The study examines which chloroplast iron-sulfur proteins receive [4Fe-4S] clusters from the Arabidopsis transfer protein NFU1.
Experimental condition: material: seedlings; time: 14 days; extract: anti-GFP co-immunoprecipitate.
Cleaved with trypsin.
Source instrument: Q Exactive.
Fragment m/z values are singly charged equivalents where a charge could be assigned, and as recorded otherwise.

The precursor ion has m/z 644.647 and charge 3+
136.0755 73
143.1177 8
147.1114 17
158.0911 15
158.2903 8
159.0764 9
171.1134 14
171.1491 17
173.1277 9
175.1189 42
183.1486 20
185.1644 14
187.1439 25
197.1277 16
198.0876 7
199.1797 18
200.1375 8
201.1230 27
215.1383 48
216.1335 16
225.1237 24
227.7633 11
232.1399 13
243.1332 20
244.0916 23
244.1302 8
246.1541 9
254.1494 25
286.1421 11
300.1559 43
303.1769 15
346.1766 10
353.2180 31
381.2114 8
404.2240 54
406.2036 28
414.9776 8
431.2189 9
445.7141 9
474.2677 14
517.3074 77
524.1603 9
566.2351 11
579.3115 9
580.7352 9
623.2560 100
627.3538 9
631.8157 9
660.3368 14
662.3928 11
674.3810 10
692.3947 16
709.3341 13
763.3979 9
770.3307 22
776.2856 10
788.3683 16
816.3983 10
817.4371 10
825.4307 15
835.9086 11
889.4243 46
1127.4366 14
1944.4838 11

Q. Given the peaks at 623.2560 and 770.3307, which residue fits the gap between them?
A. Observed 147.0747, residue mass 147.0684, matched to phenylalanine (F).

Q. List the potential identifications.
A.
1. SKYSIIIGGENFGC(cam)GSSR (secure)

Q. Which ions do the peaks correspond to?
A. 136.08 -> immonium Y | 158.09 -> y1-NH3 | 175.12 -> y1 | 216.13 -> b2 | 244.09 -> internal GGE | 406.20 -> y4 | 566.24 -> y5 | 579.31 -> b5 | 623.26 -> y6 | 674.38 -> b6-H2O | 692.39 -> b6 | 770.33 -> y7 | 1127.44 -> y11

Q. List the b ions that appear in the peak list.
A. b2, b5 and b6.

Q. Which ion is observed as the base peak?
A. m/z 623.2560 = y6; the last 6 residues (GCGSSR), charge 1+.